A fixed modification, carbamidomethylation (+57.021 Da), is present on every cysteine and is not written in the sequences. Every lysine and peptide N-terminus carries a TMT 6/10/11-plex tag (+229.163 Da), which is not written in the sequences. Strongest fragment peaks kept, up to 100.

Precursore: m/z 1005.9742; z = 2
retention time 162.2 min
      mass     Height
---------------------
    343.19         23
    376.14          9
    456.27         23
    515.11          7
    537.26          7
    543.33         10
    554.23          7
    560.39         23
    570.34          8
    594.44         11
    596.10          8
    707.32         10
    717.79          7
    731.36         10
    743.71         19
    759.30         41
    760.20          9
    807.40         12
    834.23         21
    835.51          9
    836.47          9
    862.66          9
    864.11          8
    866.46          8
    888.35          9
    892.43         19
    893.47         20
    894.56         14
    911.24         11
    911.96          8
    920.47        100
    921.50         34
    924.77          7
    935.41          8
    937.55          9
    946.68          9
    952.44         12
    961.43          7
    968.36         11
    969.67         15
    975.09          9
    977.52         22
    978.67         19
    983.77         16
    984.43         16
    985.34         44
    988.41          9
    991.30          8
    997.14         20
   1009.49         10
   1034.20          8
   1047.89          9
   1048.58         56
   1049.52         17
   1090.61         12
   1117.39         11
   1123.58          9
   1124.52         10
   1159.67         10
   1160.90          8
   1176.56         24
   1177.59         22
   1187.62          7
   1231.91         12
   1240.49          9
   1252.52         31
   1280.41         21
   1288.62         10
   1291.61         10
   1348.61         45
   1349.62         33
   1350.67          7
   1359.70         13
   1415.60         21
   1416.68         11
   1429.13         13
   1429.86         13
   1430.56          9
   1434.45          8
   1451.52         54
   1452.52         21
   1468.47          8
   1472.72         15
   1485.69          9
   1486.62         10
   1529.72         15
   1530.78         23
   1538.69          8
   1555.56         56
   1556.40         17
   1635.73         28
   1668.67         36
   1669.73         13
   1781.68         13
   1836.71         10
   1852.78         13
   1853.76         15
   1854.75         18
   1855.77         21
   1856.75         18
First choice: LVAW[+31.9898]YDNEYGYSNR
Confidence: probable
PTMs: dioxidation on W4 | Formula: C88[13C]4H128N21[15N]O29 | Monoisotopic mass: 2009.9322 Da | Mass error: +0.8 ppm | Explained intensity: 24% | Protein match: Glyceraldehyde-3-phosphate dehydrogenase, testis-specific (Gapdhs, Q64467) | Position in protein: 414-427 | Organism: Mus musculus
Interpreted peaks:
| m/z | ion |
|---|---|
| 985.34 | y8-NH3 |
| 759.30 | y6 |
| 1668.67 | y13 |
| 1252.52 | b8 |
| 1635.73 | b11 |
| 343.19 | b1 |
| 1415.60 | b9 |
| 1280.41 | y10 |
| 997.14 | precursor-H2O^2 |
| 1472.72 | b10 |
| 1669.73 | y13 13C |
| 1416.68 | b9 13C |
| 1117.39 | y9 |
| 731.36 | b4 |
| 1836.71 | b13 |
| 1009.49 | b6 |
| 888.35 | y7 |
| 760.20 | y6 13C |
| 376.14 | y3 |
| 1123.58 | b7 |
| 596.10 | y5 |
| 866.46 | a5 |

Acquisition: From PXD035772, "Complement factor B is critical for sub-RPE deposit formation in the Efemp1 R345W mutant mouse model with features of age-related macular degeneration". The sample was prepared from Mus musculus. Enzyme used for proteolysis: trypsin. Note that the data were acquired on Orbitrap Fusion Lumos with CID fragmentation. Fragment tolerance: 0.5 m/z.